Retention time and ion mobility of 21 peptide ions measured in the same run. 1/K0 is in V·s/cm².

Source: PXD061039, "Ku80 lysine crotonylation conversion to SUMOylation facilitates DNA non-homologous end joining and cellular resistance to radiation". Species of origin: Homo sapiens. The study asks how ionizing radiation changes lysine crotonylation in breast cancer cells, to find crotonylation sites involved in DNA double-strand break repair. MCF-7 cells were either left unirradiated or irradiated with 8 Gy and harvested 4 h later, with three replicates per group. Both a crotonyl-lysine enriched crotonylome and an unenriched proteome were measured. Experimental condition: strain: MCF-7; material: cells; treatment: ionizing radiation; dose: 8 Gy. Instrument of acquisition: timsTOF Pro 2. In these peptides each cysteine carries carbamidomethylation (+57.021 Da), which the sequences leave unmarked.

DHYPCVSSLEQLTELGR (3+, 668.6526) RT 60.2 min; 1/K0 = 0.864
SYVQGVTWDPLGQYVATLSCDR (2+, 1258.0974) RT 80.6 min; 1/K0 = 1.302
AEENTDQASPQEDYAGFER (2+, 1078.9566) RT 23.8 min; 1/K0 = 1.166
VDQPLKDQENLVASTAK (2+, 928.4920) RT 25.4 min; 1/K0 = 1.162
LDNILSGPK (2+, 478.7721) RT 23.1 min; 1/K0 = 0.810
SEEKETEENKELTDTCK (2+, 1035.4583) RT 5.6 min; 1/K0 = 1.156
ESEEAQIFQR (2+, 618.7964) RT 20.2 min; 1/K0 = 0.907
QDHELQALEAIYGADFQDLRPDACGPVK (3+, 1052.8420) RT 70.6 min; 1/K0 = 1.240
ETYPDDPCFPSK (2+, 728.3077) RT 24.3 min; 1/K0 = 1.002
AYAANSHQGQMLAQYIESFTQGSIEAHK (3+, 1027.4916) RT 66.4 min; 1/K0 = 1.246
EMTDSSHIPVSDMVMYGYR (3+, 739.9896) RT 50.0 min; 1/K0 = 0.897
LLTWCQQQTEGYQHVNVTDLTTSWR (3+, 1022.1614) RT 62.0 min; 1/K0 = 1.052
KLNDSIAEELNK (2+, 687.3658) RT 20.2 min; 1/K0 = 0.981
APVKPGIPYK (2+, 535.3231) RT 10.4 min; 1/K0 = 0.887
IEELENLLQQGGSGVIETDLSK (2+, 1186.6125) RT 73.6 min; 1/K0 = 1.288
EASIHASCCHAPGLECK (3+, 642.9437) RT 8.0 min; 1/K0 = 0.901
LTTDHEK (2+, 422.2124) RT 1.8 min; 1/K0 = 0.816
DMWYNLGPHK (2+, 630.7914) RT 32.7 min; 1/K0 = 0.939
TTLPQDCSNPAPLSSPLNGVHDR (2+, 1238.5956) RT 34.9 min; 1/K0 = 1.311
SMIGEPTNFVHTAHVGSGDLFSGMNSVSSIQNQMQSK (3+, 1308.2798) RT 63.4 min; 1/K0 = 1.136
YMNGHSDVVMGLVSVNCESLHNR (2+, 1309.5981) RT 47.3 min; 1/K0 = 1.329